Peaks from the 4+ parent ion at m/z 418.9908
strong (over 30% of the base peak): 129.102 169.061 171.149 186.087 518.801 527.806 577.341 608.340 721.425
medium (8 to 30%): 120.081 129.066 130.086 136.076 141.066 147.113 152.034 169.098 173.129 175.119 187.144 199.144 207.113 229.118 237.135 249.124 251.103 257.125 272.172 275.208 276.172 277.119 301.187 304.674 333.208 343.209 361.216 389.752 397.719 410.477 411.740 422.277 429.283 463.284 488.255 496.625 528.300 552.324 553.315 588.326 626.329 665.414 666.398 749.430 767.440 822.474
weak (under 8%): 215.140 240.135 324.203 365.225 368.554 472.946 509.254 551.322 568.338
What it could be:
1. GQAGQKPALTIGEFKK (0.99)
Mods: none
Chemical formula: C75H125N21O22
Error: +2.0 ppm
Share of listed intensity explained: 40%
Backbone bonds with an ion: 10 of 15
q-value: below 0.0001
Measured neutral mass: 1671.934 Da
Stretches of unproven order: G1-Q2, G4-K6, P7-L9
Peak labels: 147.113: y1, 275.208: y2, 422.277: y3, 551.322: y4, 608.340: y5, 304.674: y5++, 721.425: y6, 361.216: y6++, 822.474: y7, 411.740: y7++, 552.324: y10++, 368.554: y10+++, 472.946: y13+++, 496.625: y14+++, 186.087: b2, 257.125: b3, 129.102: y1-H2O, 130.086: y1-NH3, 169.061: b2-NH3, 120.081: imm(F)

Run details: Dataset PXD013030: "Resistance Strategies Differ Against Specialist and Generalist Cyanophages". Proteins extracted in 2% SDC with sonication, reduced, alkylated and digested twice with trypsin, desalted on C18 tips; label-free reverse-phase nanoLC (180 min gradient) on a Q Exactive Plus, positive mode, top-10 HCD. Sample details: organism: Synechococcus; treatment: cyanophage infection. Protease used: trypsin. Spectra were acquired by HCD fragmentation.